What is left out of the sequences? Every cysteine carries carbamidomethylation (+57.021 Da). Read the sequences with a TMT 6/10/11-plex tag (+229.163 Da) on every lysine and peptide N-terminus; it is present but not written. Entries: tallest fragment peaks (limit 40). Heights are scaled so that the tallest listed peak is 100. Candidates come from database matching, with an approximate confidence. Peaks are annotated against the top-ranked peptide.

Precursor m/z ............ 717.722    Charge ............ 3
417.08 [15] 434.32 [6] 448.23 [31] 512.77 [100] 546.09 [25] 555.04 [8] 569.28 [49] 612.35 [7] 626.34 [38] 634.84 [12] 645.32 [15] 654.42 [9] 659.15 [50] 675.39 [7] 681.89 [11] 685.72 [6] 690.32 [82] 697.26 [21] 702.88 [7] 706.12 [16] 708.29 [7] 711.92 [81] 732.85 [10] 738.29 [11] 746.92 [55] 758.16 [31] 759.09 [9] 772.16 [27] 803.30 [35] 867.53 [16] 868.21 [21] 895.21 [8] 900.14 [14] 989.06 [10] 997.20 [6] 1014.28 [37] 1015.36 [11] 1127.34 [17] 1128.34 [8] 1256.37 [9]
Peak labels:
| m/z | ion |
|---|---|
| 417.08 | y3 |
| 448.23 | b5++ |
| 512.77 | b6++ |
| 546.09 | y4 |
| 555.04 | y9-H2O++ |
| 569.28 | b7++ |
| 626.34 | b8++ |
| 645.32 | b3 |
| 659.15 | y5 |
| 690.32 | b9++ |
| 697.26 | y11++ |
| 711.92 | precursor-H2O+++ |
| 738.29 | b10-NH3++ or b10-H2O++ |
| 746.92 | b10++ |
| 758.16 | b4 |
| 759.09 | b4 iso1 |
| 772.16 | y6 |
| 803.30 | b11++ |
| 868.21 | b12++ |
| 895.21 | b5 |
| 900.14 | y7 |
| 989.06 | b14++ |
| 997.20 | y8-NH3 |
| 1014.28 | y8 |
| 1015.36 | y8 iso1 |
| 1127.34 | y9 |
| 1128.34 | y9 iso1 |
| 1256.37 | y10 |
Hits:
  QTWIHEINQILENQR, 0.99
Molecular formula: C92[13C]4H152N27[15N]O28
Theoretical neutral mass: 2150.1435 Da
Matched intensity: 88%
Bonds covered: 11 of 14
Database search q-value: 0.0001
Taxon: Mus musculus
Precursor neutral mass: 2150.144 Da
Stretches of unproven order: Q1-W3, N13-Q14

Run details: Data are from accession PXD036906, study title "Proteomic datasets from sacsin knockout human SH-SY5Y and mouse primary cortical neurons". Taxon: Mus musculus. Enzyme: trypsin. Acquired with CID fragmentation. Low-resolution MS/MS; allow 0.5 m/z on fragment masses.